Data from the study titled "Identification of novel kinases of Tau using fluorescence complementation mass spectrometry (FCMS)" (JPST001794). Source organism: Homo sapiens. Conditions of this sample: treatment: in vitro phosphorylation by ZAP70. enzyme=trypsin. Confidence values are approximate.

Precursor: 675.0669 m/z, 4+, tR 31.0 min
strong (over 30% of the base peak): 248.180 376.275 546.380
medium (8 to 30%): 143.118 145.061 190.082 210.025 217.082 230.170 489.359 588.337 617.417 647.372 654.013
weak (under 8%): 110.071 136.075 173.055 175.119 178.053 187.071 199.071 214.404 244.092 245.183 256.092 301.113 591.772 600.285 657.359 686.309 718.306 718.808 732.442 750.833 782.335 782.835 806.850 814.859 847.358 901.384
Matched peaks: y1 = 376.275, y2 = 489.359, y2++ = 245.183, y3 = 546.380, y4 = 617.417, y5 = 732.442, b10++ = 718.306, b11++ = 782.335, internal GD-CO = 145.061, internal GD = 173.055, internal EG = 187.071, internal DT-H2O = 199.071, internal DT = 217.082, internal QD = 244.092, imm H = 110.071, imm Y = 136.075, cleaved tag = 230.170, b10++ isotope = 718.808, b11++ isotope = 782.835
Suggested sequence: [TMT6plex]-DQGGYTM[Oxidation]H[Carbamidomethyl]QDQEGDTDAGLK[TMT6plex]
Reliability: long shot
Other contenders: [TMT6plex]-D[Carbamidomethyl]QGGYTM[Oxidation]HQDQEGDTDAGLK[TMT6plex] (long shot)
Localization is not certain.
Neutral mass: 2696.238 Da